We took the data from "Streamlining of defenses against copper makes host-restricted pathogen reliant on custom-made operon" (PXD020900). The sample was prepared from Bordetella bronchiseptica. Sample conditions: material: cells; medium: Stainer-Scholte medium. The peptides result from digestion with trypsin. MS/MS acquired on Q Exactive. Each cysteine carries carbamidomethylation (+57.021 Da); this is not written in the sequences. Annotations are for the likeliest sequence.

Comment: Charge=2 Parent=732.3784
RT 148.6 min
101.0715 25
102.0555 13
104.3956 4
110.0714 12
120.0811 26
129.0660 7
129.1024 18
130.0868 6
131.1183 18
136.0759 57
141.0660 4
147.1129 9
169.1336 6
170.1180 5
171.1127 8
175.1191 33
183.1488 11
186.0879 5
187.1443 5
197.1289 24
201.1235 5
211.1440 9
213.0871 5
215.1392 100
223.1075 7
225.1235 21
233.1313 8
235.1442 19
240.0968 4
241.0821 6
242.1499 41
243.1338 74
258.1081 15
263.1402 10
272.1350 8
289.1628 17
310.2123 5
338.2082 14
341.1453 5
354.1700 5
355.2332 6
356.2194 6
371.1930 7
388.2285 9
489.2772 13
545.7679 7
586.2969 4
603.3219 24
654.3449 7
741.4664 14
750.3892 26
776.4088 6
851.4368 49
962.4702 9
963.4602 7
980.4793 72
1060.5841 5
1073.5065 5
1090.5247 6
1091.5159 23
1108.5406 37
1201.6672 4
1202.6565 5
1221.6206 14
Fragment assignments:
- 175.1191: y(1)
- 289.1628: y(2)
- 388.2285: y(3)
- 489.2772: y(4)
- 603.3219: y(5)
- 750.3892: y(6)
- 851.4368: y(7)
- 980.4793: y(8)
- 1108.5406: y(9)
- 1221.6206: y(10)
- 243.1338: b(2)
- 356.2194: b(3)
- 272.1350: y(2)-NH3
- 586.2969: y(5)-NH3
- 962.4702: y(8)-H2O
- 963.4602: y(8)-NH3
- 1090.5247: y(9)-H2O
- 1091.5159: y(9)-NH3
- 545.7679: y(9)-H2O++
- 225.1235: b(2)-H2O
- 338.2082: b(3)-H2O
- 102.0555: a(1)
- 215.1392: a(2)
- 201.1235: int. TV
- 240.0968: int. QE-H2O
- 242.1499: int. LQ
- 258.1081: int. QE
- 355.2332: int. LLQ
- 371.1930: int. LQE
- 101.0715: immonium Q
- 120.0811: immonium F
Proposed peptide: ELLQETFNTVNR [0.99]
Chemical formula: C63H102N18O22 | Theoretical neutral mass: 1462.7416 Da | Precursor mass error: +0.4 ppm | Matched intensity: 69% | Cleavages seen: 10 of 11 | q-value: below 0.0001 | Protein match: Chromosome partition protein Smc (smc, A0ABR4RM07) | Observed mass: 1462.742 Da